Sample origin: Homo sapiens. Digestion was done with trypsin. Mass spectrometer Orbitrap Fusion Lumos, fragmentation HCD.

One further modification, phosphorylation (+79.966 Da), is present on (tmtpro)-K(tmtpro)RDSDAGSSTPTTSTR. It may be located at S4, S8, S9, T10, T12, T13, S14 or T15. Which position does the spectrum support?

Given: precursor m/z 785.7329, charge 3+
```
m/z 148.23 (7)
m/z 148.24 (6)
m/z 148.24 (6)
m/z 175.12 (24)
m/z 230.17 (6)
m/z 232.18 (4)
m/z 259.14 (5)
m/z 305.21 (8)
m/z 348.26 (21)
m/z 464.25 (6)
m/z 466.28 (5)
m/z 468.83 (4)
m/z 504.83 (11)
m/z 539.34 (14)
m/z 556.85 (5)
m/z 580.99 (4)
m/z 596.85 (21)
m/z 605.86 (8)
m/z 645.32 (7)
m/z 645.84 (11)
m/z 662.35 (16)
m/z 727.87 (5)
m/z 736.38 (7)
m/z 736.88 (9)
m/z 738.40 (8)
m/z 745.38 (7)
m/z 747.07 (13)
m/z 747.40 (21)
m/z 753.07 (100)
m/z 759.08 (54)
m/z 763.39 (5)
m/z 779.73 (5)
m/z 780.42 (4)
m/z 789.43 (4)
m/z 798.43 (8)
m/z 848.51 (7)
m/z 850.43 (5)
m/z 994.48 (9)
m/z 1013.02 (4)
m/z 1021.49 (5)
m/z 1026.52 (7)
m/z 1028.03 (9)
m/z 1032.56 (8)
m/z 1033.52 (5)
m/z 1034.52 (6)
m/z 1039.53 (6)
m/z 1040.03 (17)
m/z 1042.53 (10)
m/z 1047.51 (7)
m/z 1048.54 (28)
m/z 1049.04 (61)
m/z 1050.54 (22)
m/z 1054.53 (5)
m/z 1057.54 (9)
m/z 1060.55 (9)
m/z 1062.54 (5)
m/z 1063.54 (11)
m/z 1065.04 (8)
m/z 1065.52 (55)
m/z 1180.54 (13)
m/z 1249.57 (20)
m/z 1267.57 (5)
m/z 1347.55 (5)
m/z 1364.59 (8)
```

It is on S4, making the peptide (tmtpro)-K(tmtpro)RDS(ph)DAGSSTPTTSTR. b5^2 at 645.84, y11 at 1065.52 and y12 at 1180.54 can be explained by S4 but not by S8. The signal assigned to b5^2 at 645.84, y11 at 1065.52 and y12 at 1180.54 is compatible with S4 and not with S9. Ion evidence (b5^2 at 645.84, y11 at 1065.52 and y12 at 1180.54) fits S4, not T10.

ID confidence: 99%
Ion assignments: 753.07 precursor-H3PO4^3; 1065.52 y11; 175.12 y1; 596.85 b5-H3PO4^2; 1249.57 y13-H3PO4; 662.35 y6; 539.34 b4-H3PO4^2; 1180.54 y12; 504.83 b3^2; 645.84 b5^2; 994.48 y10; 1364.59 y14-H3PO4; 798.43 b10-H3PO4^2; 305.21 whole tag; 745.38 y7-H2O; 1047.51 y11-H2O; 645.32 y6-NH3; 464.25 y4; 779.73 precursor-H2O^3; 1347.55 y13; 850.43 y8; 259.14 y2-NH3; 763.39 y7